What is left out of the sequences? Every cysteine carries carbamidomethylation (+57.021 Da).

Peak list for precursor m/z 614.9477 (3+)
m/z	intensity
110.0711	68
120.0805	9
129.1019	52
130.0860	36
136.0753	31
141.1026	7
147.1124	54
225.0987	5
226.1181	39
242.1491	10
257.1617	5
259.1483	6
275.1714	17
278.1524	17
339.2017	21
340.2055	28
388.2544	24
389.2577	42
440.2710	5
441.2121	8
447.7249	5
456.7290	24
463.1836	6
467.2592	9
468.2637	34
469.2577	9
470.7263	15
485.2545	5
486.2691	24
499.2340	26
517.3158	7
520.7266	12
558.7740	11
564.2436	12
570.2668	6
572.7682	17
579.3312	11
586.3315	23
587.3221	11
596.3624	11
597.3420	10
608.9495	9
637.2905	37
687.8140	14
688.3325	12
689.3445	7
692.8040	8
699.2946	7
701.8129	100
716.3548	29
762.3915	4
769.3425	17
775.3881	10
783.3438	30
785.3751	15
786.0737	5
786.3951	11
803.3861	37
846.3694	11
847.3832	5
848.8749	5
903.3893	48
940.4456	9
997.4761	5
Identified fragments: {"y1": 147.11, "y2": 278.15, "y3": 441.21, "y5": 699.29, "y6": 846.37, "y7": 903.39, "y8(2+)": 520.73, "y9(2+)": 564.24, "b5": 716.35, "b6": 803.39, "b7": 940.45, "b7(2+)": 470.73, "b8": 997.48, "b8(2+)": 499.23, "b9(2+)": 572.77, "b10(2+)": 637.29, "b11(2+)": 701.81, "b12(2+)": 783.34, "b13(2+)": 848.87, "y1-H2O": 129.10, "y1-NH3": 130.09, "b6-H2O": 785.38, "b11-H2O(2+)": 692.80, "a6": 775.39, "prec-H2O(3+)": 608.95, "internal SH": 225.10, "internal GFEE": 463.18, "Imm-H": 110.07, "Imm-F": 120.08, "Imm-Y": 136.08}
Possible identities:
#1 WRLMESHGFEEYMK, 99%
Mods: none
Formula: C83H119N21O23S2
Intensity explained: 60%
Cleavages seen: 9 of 13
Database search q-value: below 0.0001
Measured neutral mass: 1841.821 Da
Order not shown by the fragments: W1-E5

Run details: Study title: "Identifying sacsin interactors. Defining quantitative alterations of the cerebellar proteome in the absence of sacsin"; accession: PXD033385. Species listed for the study: Homo sapiens and Mus musculus. Recorded for this sample: strain: C57BL/6; material: cerebellum; genotype: Sacs knockout; extract: whole tissue lysate (8 M urea); method: Orbitrap Exploris 480. The peptides result from digestion with trypsin. Peptide fragmentation: HCD.